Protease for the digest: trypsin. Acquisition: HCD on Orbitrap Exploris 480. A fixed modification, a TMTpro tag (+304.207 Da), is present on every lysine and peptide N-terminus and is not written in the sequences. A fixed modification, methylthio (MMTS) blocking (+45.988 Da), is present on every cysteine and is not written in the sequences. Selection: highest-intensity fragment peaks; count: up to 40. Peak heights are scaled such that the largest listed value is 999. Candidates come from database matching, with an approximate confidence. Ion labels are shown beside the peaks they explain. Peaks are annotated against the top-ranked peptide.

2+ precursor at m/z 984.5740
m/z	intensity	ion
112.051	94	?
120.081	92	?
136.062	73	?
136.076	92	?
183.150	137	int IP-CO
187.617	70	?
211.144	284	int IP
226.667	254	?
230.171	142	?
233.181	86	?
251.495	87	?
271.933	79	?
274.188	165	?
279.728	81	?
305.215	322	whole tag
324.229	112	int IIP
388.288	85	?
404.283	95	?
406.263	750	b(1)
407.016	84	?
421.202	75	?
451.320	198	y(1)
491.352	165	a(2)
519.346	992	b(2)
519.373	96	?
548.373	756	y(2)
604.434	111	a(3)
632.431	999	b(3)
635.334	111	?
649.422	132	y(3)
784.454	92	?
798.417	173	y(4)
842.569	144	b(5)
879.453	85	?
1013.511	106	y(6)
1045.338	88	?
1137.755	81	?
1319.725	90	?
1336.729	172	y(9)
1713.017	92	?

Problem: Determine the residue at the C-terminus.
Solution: That is lysine (K).

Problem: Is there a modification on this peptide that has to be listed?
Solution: No, none to report.

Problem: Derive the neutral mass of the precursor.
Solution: First m/z − 1.00728, then × 2: 1967.133 Da.

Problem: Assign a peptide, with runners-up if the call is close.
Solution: TIIPLISQCTPK, 99%

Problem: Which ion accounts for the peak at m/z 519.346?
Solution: m/z 519.346 represents b(2), namely the first 2 residues (TI), charge 1+.